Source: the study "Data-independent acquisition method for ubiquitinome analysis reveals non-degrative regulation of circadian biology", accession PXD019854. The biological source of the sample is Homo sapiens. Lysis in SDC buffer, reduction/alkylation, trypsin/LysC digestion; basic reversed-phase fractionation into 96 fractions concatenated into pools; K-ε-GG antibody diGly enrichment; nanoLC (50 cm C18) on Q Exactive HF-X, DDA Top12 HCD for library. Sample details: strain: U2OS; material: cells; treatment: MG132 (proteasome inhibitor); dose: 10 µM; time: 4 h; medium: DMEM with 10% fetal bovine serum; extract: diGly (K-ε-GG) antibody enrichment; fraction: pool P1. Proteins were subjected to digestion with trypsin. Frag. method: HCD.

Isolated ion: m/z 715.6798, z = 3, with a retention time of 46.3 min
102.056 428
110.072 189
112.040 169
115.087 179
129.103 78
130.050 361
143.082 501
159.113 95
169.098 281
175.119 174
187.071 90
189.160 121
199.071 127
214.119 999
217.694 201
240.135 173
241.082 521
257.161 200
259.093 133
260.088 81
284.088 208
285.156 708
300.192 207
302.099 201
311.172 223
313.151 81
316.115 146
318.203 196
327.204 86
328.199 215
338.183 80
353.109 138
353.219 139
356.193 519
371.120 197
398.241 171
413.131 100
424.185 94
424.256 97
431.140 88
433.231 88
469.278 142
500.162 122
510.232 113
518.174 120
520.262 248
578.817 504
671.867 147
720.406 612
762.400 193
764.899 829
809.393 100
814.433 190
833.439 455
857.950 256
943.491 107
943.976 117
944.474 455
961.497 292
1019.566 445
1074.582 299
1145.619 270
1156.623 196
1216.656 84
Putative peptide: [Acetyl]-SEGDSVGESVHGK[GG]PSVVYR
Certainty: very strong
Not ruled out: none
Mods: acetylation on the N-terminus and a diglycine remnant of ubiquitin on K13
Elemental formula: C90H141N27O34
Theoretical neutral mass: 2144.0134 Da
Precursor error: +1.9 ppm
Bonds covered: 12 of 18
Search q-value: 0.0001
What each peak is:
- 102.056: a1
- 110.072: imm. H
- 130.050: b1
- 175.119: y1
- 241.082: b2-H2O
- 259.093: b2
- 260.088: int(GDS)
- 284.088: int(EGD-H2O)
- 302.099: int(EGD)
- 316.115: b3
- 338.183: y2
- 413.131: b4-H2O
- 431.140: b4
- 500.162: b5-H2O
- 518.174: b5
- 578.817: y9^2+
- 671.867: y11^2+
- 720.406: y6
- 764.899: y13^2+
- 814.433: y14^2+
- 857.950: y15^2+
- 943.976: y17^2+
- 1019.566: y8
- 1156.623: y9